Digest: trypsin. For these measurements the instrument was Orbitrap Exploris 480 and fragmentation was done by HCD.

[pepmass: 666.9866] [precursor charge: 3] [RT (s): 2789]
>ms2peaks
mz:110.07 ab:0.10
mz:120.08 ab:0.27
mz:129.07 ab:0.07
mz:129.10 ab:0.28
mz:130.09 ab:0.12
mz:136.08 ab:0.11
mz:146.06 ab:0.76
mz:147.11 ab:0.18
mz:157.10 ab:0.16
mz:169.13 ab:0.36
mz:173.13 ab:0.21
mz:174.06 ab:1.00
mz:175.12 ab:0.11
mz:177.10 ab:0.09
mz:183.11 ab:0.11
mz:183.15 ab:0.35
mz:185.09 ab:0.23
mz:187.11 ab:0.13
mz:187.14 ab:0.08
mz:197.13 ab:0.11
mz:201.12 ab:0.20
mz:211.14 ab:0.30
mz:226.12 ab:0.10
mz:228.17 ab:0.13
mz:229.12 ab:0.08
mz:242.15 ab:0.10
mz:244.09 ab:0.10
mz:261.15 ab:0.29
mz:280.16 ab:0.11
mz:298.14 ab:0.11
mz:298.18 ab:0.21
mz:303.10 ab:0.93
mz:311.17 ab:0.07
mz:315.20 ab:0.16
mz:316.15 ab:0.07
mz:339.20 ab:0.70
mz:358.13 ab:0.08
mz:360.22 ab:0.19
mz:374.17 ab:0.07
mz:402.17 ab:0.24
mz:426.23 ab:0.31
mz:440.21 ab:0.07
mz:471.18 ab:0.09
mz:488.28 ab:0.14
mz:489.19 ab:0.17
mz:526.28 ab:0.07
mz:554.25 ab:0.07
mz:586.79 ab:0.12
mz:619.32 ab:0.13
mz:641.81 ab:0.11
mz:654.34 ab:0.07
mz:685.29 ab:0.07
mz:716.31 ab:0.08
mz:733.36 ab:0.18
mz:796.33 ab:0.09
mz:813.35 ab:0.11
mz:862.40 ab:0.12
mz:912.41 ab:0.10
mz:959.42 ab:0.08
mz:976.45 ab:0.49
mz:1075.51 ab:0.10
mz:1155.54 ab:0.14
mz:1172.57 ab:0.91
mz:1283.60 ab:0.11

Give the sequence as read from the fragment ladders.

Precursor m/z 666.9866, charge 3+, neutral mass 1997.938 Da.

y ladder, read from the C-terminal end, beginning with water plus a proton (19.018):
y1 147.11: +128.09 = K
y2 261.15: +114.04 = N
y3 360.22: +99.07 = V
y4 488.28: +128.06 = Q
y5 619.32: +131.04 = M
y6 733.36: +114.04 = N
y7 862.40: +129.04 = E
y8 976.45: +114.05 = N
y9 1075.51: +99.06 = V
y10 1172.57: +97.06 = P
The whole peptide (MH+) lies 826.38 above the last y ion, matching an unassigned stretch

The b-ion series, read from the N-terminus, with a start of 1.007 (one proton):
b1 174.06: +173.05 = M with the terminal +42.01
b2 303.10: +129.04 = E
b3 402.17: +99.07 = V

Across the two ladders, b 402.17 to the complement of y 1172.57: 425.21 = an unassigned stretch

Result: [+42.0106]-MEV[gap 425.21]PVNENMQVNK, incomplete where a mass is shown.

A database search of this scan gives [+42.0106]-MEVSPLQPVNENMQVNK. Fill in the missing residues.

425.21 Da is SPLQ, whose residues add up to 425.227.
Whole peptide: calculated 1997.955 Da, measured 1997.938.

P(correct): 99%
Fragment assignments:
m/z 174.06: b1
m/z 303.10: b2
m/z 1172.57: y10
m/z 146.06: a1
m/z 339.20: int. PLQ
m/z 976.45: y8
m/z 169.13: int. PV-CO
m/z 183.15: int. PL-CO
m/z 426.23: int. SPLQ
m/z 211.14: int. PL
m/z 261.15: y2
m/z 129.10: y1-H2O
m/z 402.17: b3
m/z 185.09: int. SP
m/z 298.18: int. SPL
m/z 201.12: int. EV-CO
m/z 360.22: y3
m/z 147.11: y1
m/z 733.36: y6
m/z 157.10: int. SP-CO
m/z 1155.54: y10-NH3
m/z 488.28: y4
m/z 187.11: int. VS
m/z 619.32: y5
m/z 130.09: y1-NH3
m/z 862.40: y7
m/z 586.79: y10++
m/z 280.16: int. SPL-H2O
m/z 197.13: int. PV
m/z 1283.60: y11-NH3
m/z 298.14: int. EVS-H2O
m/z 641.81: y11-H2O++
m/z 1075.51: y9
m/z 244.09: int. NE
m/z 242.15: int. LQ
m/z 226.12: int. QP
m/z 229.12: int. EV
m/z 959.42: y8-NH3
m/z 358.13: int. NEN
m/z 311.17: int. PVN
m/z 685.29: int. PVNENM
m/z 374.17: a3
m/z 440.21: int. PVNE
m/z 554.25: int. PVNEN
m/z 316.15: int. EVS